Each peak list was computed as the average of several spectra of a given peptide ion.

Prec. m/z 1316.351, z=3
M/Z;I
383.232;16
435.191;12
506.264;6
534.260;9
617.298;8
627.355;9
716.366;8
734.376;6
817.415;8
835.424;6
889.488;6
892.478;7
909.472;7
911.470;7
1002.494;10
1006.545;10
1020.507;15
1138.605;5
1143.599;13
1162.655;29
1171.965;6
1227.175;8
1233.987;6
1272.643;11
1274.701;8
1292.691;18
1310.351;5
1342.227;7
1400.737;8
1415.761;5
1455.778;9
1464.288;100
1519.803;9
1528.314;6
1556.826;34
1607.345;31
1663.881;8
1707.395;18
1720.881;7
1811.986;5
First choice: FTGEVSLTGQPFVMEPSKTVGQLLKEHNAEVTGFIR, probability 99%
Chemical formula: C177H280N46O54S
Calculated mass: 3946.0299 Da
Intensity explained: 79%
Cleavages seen: 16 of 35
Order taken from the database: F1-E4, G9-Q10, P16-V20, G21-L24, N28-R36
Peak labels: 435.191 (b4+), 506.264 (a5+), 534.260 (b5+), 716.366 (b7-H2O+), 734.376 (b7+), 817.415 (b8-H2O+), 835.424 (b8+), 1002.494 (b10-H2O+), 1006.545 (y9+), 1020.507 (b10+), 1143.599 (y10+), 1162.655 (y21++), 1227.175 (y22++), 1272.643 (y11+), 1292.691 (y23++), 1310.351 (precursor-H2O+++), 1342.227 (y24++), 1400.737 (y12+), 1415.761 (y25++), 1455.778 (y26-NH3++), 1464.288 (y26++), 1556.826 (y28++), 1607.345 (y29++), 1663.881 (y30++), 1707.395 (y31++), 1811.986 (y16+)

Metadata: Origin (species): Escherichia coli. The spectra were recorded with HCD fragmentation.